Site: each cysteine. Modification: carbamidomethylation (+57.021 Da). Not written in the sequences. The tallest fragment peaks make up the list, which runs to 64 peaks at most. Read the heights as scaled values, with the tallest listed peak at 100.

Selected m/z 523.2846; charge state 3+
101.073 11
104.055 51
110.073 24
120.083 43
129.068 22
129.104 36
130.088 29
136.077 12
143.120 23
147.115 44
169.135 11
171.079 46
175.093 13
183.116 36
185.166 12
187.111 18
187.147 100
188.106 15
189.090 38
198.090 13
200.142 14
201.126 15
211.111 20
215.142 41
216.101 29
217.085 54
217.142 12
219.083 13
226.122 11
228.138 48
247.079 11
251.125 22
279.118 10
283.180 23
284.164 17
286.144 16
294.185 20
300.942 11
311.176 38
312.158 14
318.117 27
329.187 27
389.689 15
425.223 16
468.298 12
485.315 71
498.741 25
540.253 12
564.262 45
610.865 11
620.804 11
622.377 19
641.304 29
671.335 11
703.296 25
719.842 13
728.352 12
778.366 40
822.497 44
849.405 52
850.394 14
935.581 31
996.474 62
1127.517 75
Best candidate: TDMADVLSLHPQIK, probability 99%
Mods: none
Molecular formula: C68H114N18O22S
Theoretical neutral mass: 1566.8076 Da
Explained intensity: 30%
Cleavages seen: 7 of 13
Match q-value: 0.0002
Neutral mass: 1566.832 Da
Residues the ladder does not order: T1-D2, A4-V6, S8-L9, P11-I13
Interpreted peaks: 147.115 [y1+] | 485.315 [y4+] | 622.377 [y5+] | 822.497 [y7+] | 935.581 [y8+] | 468.298 [y8++] | 610.865 [y11++] | 217.085 [b2+] | 129.104 [y1-H2O+] | 130.088 [y1-NH3+] | 189.090 [a2+] | 286.144 [internal-ADV] | 318.117 [internal-DMA] | 101.073 [immonium Q] | 104.055 [immonium M] | 110.073 [immonium H]
Further peaks fit a co-eluting peptide: INTIMFAHTDMFK (3+), giving 228.138 [b2+] | 294.185 [y2+] | 329.187 [b3+] | 540.253 [y4+] | 641.304 [y5+] | 778.366 [y6+] | 849.405 [y7+] | 996.474 [y8+] | 1127.517 [y9+]

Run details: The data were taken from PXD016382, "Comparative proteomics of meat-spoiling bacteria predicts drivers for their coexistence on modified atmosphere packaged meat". Experimental condition: material: bacterial cells; medium: meat simulation medium; time: exponential growth phase. Proteins were subjected to digestion with trypsin. Data were collected with HCD fragmentation on Q Exactive HF-X.